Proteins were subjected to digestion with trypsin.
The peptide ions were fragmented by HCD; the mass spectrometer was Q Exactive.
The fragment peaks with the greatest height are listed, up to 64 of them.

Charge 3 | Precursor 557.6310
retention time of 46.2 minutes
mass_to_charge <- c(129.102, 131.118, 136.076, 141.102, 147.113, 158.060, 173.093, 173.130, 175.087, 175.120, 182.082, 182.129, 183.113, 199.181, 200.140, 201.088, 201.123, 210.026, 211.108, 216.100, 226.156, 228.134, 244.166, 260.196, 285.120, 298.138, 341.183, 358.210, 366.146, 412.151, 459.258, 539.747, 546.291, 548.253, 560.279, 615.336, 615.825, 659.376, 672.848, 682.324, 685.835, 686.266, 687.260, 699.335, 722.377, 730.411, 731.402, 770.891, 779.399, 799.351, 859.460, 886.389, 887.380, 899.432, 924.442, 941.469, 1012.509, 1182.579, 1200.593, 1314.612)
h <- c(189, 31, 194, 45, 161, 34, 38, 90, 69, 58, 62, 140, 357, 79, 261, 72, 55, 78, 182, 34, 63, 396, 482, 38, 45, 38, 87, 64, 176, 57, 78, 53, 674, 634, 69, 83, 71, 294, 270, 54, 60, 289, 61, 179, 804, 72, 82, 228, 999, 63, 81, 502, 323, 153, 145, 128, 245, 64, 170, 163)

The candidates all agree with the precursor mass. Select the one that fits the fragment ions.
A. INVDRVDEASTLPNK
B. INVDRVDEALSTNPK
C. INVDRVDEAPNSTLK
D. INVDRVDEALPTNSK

B (INVDRVDEALSTNPK).

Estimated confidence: 0.99
What each peak is:
779.399,y14²⁺
722.377,y13²⁺
546.291,y5
244.166,y2
228.134,b2
183.113,int LS-H2O
659.376,y6
672.848,y12²⁺
200.140,a2
1012.509,b9
770.891,y14-NH3²⁺
129.102,y1-H2O
211.108,b2-NH3
147.113,y1
924.442,b8-NH3
941.469,b8
173.130,int LS-CO
341.183,y3-NH3
615.336,y11²⁺
859.460,y8
459.258,y4
730.411,y7
201.088,int EA
358.210,y3
226.156,y2-H2O
201.123,int LS
173.093,int EA-CO
216.100,int TN